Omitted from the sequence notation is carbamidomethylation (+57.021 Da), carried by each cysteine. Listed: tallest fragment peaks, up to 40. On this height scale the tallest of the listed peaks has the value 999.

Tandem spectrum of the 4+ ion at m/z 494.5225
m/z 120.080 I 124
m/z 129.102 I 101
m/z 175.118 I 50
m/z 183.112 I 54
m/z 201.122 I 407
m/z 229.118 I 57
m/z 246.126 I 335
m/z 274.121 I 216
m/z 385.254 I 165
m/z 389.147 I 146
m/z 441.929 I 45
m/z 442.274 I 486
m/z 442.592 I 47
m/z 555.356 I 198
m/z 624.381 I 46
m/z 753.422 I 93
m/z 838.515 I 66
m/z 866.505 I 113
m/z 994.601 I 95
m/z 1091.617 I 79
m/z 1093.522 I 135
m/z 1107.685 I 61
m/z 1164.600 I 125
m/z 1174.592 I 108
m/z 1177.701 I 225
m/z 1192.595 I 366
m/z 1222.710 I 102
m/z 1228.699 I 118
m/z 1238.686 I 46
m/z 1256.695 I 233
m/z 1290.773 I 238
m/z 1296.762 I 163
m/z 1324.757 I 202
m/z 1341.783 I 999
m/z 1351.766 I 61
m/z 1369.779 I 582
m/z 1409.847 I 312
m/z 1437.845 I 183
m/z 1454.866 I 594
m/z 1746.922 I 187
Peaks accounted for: [(175.12, "y1+"), (385.25, "y3+"), (442.27, "y4+"), (555.36, "y5+"), (229.12, "b2+"), (201.12, "a2+")]
First choice: DIPSYKWKTDSVIGPIR
P(correct): 90%
Elemental formula: C91H143N23O26; Precursor error: +1.7 ppm; Share of listed intensity explained: 17%; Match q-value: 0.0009; Protein match: CUB and zona pellucida-like domain-containing protein 1 (Cuzd1, P70412); Residues the ladder does not order: D1-I2, P3-V12, P15-I16

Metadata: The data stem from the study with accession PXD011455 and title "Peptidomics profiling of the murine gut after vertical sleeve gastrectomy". Sample origin: Mus musculus. Tissue homogenised in 6M guanidine HCl, proteins precipitated with 80% acetonitrile, HLB micro-elution SPE, reduction and alkylation; nano and normal flow LC-MS/MS on Ultimate 3000 with Q Exactive Plus, data-dependent acquisition, intact peptide search. Conditions of this sample: extract: 80% acetonitrile supernatant, HLB solid phase extraction, reduced and alkylated peptides. Take into account that no protease digestion was applied to these peptides.